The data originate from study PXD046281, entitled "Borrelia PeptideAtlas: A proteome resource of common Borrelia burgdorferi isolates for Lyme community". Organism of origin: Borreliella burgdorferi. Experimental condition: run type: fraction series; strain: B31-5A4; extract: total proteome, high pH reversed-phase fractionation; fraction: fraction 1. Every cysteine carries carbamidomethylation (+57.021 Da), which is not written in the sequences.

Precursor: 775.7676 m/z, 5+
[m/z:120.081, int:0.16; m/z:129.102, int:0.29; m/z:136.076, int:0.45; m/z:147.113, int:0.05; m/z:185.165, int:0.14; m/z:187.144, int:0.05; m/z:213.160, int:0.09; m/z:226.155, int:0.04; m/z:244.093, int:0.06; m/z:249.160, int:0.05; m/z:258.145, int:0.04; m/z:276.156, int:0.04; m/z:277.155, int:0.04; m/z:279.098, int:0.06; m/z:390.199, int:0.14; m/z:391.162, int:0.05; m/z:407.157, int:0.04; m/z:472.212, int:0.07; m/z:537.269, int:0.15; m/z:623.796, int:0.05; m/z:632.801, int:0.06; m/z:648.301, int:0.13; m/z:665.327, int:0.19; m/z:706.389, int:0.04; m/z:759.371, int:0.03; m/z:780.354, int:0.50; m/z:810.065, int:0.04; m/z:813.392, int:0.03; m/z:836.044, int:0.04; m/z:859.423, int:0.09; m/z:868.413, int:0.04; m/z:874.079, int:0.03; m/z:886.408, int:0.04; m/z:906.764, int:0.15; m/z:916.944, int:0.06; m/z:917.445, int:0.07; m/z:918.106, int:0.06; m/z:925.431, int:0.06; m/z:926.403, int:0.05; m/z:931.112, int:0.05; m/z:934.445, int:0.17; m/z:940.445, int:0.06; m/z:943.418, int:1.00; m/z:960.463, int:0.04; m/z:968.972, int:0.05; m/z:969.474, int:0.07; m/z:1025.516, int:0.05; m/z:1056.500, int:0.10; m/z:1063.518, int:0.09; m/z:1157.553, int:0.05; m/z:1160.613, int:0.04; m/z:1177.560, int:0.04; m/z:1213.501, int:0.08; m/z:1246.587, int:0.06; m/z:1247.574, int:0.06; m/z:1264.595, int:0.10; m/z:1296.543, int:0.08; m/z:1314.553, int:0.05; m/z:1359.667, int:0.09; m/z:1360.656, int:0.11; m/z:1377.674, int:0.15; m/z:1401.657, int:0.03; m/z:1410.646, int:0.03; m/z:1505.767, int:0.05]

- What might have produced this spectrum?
  VLLDHQNNENSIKPDDSKSGTYFDTIYN(+0.98)QFNEK, probability 95%

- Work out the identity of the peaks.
  943.418 → y7
780.354 → y6
136.076 → imm Y
129.102 → y1-18
665.327 → y5
120.081 → imm F
906.764 → b24^3
537.269 → y4
1377.674 → b12
390.199 → y3
185.165 → a2
648.301 → y5-17
1360.656 → b12-17
1264.595 → b11
1056.500 → y8
859.423 → b15^2
213.160 → b2
1063.518 → b9
917.445 → b8-17
472.212 → y7^2
1247.574 → b11-17
632.801 → b11^2
916.944 → b16^2
279.098 → int. YN(+0.98)
1246.587 → b11-18
940.445 → b25^3
244.093 → int. NE
249.160 → int. IY-28
1157.553 → y9
147.113 → y1
623.796 → b11-18^2
391.162 → int. N(+0.98)QF
1505.767 → b13
407.157 → int. YN(+0.98)Q
226.155 → int. KP
1177.560 → b10
706.389 → b6
276.156 → y2
960.463 → b17^2
868.413 → b23^3
258.145 → y2-18
277.155 → int. IY

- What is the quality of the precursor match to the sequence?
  +1.2 ppm, based on a calculated m/z of 775.7667.